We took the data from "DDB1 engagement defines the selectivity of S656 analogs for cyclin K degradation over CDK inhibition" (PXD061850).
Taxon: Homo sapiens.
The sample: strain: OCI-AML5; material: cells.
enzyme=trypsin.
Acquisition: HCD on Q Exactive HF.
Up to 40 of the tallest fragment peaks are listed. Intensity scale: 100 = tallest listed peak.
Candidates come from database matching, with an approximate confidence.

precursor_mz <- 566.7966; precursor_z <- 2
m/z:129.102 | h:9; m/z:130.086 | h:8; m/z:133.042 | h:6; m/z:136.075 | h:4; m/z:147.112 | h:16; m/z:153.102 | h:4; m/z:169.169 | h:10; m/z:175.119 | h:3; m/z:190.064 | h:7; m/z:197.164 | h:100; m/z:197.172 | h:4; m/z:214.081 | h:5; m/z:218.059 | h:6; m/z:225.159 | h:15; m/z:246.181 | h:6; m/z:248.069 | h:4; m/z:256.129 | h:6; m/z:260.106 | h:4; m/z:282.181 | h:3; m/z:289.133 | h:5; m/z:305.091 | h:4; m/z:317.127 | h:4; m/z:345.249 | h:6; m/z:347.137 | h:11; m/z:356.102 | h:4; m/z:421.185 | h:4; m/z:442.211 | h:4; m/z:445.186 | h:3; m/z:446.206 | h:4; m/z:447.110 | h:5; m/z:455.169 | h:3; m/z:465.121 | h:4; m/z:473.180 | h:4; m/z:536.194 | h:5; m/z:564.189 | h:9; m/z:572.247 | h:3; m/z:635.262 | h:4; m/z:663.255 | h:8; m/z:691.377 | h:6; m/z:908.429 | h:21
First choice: [Delta:H(2)C(2)]-VVGC[Carbamidomethyl]SC[Carbamidomethyl]VVVK [good]
PTMs: an acetaldehyde adduct on the N-terminus, carbamidomethylation on C4 and carbamidomethylation on C6; Theoretical neutral mass: 1131.5780 Da; Error: +0.5 ppm; Bond coverage: 6 of 9; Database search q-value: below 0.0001; Protein's organism: Homo sapiens; Order not shown by the fragments: V1-V2, S5-V7
Fragment annotation:
129.102 → y1-H2O
130.086 → y1-NH3
133.042 → C(cam) immonium
147.112 → y1
190.064 → internal-GC[Carbamidomethyl]-CO
197.164 → a2
218.059 → internal-GC[Carbamidomethyl]
225.159 → b2
246.181 → y2
248.069 → internal-C[Carbamidomethyl]S
260.106 → internal-C[Carbamidomethyl]V
282.181 → b3
305.091 → internal-GC[Carbamidomethyl]S
317.127 → internal-VGC[Carbamidomethyl]
345.249 → y3
347.137 → internal-SC[Carbamidomethyl]V
442.211 → b4
446.206 → y8-NH3++
465.121 → internal-GC[Carbamidomethyl]SC[Carbamidomethyl]
691.377 → y6
908.429 → y8